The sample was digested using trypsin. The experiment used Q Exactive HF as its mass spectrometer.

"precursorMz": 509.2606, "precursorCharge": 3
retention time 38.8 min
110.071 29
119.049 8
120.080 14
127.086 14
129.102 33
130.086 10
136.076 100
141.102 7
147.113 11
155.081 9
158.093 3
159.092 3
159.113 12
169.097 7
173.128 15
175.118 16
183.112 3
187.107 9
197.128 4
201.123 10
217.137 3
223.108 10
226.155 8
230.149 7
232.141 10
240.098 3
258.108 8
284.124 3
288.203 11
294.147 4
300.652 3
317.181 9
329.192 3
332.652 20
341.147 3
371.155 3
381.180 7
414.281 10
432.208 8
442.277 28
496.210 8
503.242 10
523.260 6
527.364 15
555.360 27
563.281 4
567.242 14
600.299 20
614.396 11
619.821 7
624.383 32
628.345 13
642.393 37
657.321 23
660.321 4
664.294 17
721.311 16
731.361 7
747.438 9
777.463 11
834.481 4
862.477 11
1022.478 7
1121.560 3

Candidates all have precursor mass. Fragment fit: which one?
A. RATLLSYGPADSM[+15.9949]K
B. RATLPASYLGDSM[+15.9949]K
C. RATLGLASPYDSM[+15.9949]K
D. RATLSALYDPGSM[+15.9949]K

A (RATLLSYGPADSM[+15.9949]K). Counting the matched b and y ions gives 14 for A, 6 for B, 6 for C and 5 for D.

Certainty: 0.99
Annotation:
147.113	y1 +K
294.147	y2 +M[+15.9949]
381.180	y3 +S
496.210	y4 +D
567.242	y5 +A
284.124	y5^2+
664.294	y6 +P
332.652	y6^2+
721.311	y7 +G
329.192	b3 +RAT
442.277	b4 +L
555.360	b5 +L
642.393	b6 +S
862.477	b8 +YG
129.102	y1-H2O
130.086	y1-NH3
230.149	y2-CH4SO
317.181	y3-CH4SO
432.208	y4-CH4SO
503.242	y5-CH4SO
600.299	y6-CH4SO
300.652	y6-CH4SO^2+
657.321	y7-CH4SO
624.383	b6-H2O
414.281	a4
527.364	a5
614.396	a6
834.481	a8
127.086	int GP-CO
141.102	int PA-CO
155.081	int GP
169.097	int PA
173.128	int LS-CO
183.112	int LS-H2O
201.123	int LS
341.147	int GPAD
371.155	int PADS
136.076	immonium Y